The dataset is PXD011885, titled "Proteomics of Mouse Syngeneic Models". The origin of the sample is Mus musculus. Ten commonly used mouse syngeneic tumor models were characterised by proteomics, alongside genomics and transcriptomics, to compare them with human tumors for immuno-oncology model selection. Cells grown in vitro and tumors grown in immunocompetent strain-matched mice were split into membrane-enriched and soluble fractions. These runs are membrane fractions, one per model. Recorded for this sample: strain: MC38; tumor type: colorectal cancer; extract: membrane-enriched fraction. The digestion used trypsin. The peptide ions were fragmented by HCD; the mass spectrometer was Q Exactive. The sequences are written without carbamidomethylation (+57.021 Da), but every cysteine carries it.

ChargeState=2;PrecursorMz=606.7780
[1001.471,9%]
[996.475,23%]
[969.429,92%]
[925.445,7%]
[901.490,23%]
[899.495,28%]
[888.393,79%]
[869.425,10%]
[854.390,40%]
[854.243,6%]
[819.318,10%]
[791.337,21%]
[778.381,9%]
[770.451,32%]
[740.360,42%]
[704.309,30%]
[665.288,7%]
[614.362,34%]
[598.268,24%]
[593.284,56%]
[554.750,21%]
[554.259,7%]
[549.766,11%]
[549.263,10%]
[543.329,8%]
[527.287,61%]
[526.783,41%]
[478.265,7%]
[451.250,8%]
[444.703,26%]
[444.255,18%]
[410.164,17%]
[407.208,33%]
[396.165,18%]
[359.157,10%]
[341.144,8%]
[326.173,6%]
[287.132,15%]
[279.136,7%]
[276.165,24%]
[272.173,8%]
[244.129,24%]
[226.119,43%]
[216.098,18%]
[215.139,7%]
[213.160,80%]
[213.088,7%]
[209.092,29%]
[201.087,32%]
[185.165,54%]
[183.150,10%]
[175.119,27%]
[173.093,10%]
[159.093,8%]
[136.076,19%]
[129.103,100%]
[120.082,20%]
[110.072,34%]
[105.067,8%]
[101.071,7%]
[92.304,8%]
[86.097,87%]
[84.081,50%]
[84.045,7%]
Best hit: DKDNFWMTR
Confidence: 0.99
Elemental formula: C53H77N15O16S
Share of listed intensity explained: 32%
Marked peaks: 969.429: y7, 593.284: y4, 84.081: immonium K-NH3, 226.119: b2-H2O, 740.360: y5, 854.390: y6, 407.208: y3, 175.119: y1, 244.129: b2, 276.165: y2, 598.268: prec-NH3++, 120.082: immonium F, 549.766: y8++ isotope, 359.157: b3, 549.263: y8++, 341.144: b3-H2O, 159.093: immonium W